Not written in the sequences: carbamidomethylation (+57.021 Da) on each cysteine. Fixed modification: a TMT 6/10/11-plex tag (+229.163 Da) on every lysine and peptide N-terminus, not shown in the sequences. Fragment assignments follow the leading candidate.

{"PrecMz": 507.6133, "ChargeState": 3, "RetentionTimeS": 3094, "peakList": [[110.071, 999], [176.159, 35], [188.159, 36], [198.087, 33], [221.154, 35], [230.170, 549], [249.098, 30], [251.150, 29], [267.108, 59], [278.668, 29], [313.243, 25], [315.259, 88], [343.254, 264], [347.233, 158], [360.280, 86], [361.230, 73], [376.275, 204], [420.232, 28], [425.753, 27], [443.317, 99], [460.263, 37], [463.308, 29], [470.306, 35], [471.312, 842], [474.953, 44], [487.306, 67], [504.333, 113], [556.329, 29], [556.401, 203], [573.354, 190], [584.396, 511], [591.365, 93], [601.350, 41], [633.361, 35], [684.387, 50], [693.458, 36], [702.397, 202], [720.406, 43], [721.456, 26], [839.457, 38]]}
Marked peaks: y1 +K at 376.28, y2 +Q at 504.33, b1 +L at 343.25, b2 +Q at 471.31, b3 +L at 584.40, b4 +H at 721.46, b4++ at 361.23, b5++ +E at 425.75, y2-NH3 at 487.31, y3-H3PO4 at 573.35, y4-H3PO4 at 702.40, y5-H3PO4 at 839.46, y5-H3PO4++ at 420.23, b6-H3PO4++ at 460.26, a1 at 315.26, a2 at 443.32, a3 at 556.40, a4 at 693.46, p-H3PO4+++ at 474.95, int(HE-H2O) at 249.10, int(LH) at 251.15, int(HE) at 267.11, Imm-H at 110.07, tag ion at 230.17
Candidate sequences:
1. LQLHES(ph)QK, secure
Modifications: phosphorylation on S6 | Chemical formula: C58[13C]8H112N15[15N]2O21P | Calculated monoisotopic mass: 1519.8165 Da | Matched intensity: 86% | Bond coverage: 7 of 7 | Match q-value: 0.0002 | Organism: Homo sapiens

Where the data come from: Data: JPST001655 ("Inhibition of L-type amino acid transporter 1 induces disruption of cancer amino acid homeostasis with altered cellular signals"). Sample organism: Homo sapiens. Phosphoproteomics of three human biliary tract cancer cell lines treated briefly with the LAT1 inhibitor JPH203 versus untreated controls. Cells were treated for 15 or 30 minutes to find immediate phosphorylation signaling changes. Sample details: material: biliary tract cancer cells; strain: KKU-100; time: 30 min; extract: Fe(III)-IMAC phosphopeptide enrichment. Digested with trypsin. The instrument used was Q Exactive.